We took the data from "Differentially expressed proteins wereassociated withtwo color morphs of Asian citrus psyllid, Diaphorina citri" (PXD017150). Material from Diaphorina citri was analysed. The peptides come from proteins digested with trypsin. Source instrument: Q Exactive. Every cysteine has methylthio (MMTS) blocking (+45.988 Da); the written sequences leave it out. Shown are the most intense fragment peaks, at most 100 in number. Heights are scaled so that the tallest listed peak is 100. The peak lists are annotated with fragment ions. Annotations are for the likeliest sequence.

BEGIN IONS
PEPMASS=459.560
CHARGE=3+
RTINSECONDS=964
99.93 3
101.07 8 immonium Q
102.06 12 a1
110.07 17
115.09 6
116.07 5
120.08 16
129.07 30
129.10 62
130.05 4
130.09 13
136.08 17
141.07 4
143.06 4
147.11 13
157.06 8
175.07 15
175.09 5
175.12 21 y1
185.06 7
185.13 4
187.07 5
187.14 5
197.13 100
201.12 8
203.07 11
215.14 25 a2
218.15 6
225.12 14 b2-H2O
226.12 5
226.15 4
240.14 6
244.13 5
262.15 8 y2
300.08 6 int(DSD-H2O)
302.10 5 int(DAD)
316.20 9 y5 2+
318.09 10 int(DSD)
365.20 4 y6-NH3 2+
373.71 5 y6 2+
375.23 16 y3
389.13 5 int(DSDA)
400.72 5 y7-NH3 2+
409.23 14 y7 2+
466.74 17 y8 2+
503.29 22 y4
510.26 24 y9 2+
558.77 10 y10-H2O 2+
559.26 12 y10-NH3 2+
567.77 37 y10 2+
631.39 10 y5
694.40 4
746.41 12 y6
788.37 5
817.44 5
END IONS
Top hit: EIDSDADKQLSR (confidence 0.99)
PTMs: none
Cleavages seen: 10 of 11
Source protein: peptidylprolyl isomerase (LOC103521664, A0A1S3DPH7)
Protein's organism: Diaphorina citri